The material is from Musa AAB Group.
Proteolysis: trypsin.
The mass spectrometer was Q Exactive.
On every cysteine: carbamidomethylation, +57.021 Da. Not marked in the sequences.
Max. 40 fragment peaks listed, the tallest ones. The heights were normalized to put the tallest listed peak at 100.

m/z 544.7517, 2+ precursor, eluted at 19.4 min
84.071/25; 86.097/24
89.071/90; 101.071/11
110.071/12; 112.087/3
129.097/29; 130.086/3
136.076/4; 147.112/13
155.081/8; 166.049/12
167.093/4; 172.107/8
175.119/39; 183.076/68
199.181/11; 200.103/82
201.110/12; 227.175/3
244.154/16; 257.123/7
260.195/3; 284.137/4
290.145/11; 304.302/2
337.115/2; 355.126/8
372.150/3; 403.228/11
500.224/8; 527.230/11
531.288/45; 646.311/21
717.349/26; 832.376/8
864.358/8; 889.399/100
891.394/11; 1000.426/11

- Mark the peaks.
  175.119	y1
290.145	y2
403.228	y3
531.288	y5
646.311	y6
717.349	y7
832.376	y8
889.399	y9
200.103	b2
257.123	b3
372.150	b4
1000.426	y10-NH3
500.224	y10-H2O++
183.076	b2-NH3
355.126	b4-NH3
172.107	a2
86.097	immonium L/I
101.071	immonium Q
112.087	immonium R-NH3

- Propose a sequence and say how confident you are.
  {"AQGDADGALDR": 0.99}